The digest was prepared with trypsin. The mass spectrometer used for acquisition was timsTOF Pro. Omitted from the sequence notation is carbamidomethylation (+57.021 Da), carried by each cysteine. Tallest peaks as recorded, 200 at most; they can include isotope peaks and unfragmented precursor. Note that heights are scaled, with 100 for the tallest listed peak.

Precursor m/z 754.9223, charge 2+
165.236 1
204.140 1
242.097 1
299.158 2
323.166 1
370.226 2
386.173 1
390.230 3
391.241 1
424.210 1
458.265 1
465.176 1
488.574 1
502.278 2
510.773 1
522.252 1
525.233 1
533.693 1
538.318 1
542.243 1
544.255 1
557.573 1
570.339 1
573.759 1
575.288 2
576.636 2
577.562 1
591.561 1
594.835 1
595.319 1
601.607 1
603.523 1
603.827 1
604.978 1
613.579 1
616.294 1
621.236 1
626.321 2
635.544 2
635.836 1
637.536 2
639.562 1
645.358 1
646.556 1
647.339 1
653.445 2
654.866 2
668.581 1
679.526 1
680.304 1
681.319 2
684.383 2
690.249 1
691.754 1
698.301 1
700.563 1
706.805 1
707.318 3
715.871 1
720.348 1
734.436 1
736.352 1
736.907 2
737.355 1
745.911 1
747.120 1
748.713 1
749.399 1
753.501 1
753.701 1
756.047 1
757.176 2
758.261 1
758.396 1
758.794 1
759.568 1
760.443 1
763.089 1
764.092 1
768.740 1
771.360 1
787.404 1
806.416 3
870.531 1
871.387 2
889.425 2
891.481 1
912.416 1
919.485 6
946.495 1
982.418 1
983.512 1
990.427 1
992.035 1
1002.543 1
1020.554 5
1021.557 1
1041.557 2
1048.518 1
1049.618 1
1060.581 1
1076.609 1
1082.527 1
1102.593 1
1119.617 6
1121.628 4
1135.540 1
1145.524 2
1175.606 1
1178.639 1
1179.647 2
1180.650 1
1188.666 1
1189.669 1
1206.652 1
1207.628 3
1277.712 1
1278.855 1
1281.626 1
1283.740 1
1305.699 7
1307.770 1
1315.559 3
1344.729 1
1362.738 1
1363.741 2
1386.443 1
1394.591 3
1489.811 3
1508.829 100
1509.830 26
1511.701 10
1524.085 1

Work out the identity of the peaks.
- 390.230: y4
- 760.443: y8
- 1076.609: y11
- 749.399: b6
- 806.416: b7
- 919.485: b8
- 1020.554: b9
- 510.773: b9^2
- 1119.617: b10
- 1206.652: b11
- 603.827: b11^2
- 1305.699: b12
- 1362.738: b13
- 1002.543: b9-18
- 1102.593: b10-17
- 595.319: b11-17^2
- 1344.729: b13-18
- 745.911: prec-18^2
- 1021.557: b9 M+1
- 1363.741: b13 M+1

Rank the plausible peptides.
{"YRIQSTGITVSVGK": "98%"}